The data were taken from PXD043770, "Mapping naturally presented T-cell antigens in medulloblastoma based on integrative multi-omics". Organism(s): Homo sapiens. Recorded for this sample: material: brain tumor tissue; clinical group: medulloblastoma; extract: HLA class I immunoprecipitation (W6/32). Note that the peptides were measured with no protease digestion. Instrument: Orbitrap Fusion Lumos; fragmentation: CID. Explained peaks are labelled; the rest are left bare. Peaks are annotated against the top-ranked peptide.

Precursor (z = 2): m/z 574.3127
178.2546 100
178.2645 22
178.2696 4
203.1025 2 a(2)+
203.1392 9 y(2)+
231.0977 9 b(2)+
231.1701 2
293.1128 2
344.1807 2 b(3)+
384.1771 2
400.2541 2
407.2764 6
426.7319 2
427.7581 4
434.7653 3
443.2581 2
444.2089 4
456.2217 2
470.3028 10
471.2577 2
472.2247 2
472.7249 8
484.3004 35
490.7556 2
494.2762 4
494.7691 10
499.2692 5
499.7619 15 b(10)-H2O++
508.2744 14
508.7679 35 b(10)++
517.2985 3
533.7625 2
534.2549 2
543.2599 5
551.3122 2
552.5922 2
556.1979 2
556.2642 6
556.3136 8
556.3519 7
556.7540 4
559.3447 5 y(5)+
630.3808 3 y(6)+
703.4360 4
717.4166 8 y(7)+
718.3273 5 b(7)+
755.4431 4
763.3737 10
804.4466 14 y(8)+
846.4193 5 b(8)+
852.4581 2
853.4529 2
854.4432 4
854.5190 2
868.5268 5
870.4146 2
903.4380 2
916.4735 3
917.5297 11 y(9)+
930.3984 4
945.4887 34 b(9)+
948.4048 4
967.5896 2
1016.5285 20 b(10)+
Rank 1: TEISSAEKVAL
Match probability: 99%
Other contenders: none found
Formula: C49H86N12O19 | Monoisotopic mass: 1146.6132 Da | Mass error: -2.1 ppm | Matched intensity: 34% | Bond coverage: 9 of 10 | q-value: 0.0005 | Protein: Microtubule-associated protein 4 (MAP4, P27816) | Protein positions: 428-438 | Organism: Homo sapiens | Neutral mass: 1146.611 Da | Residues whose order the peaks leave open: T1-E2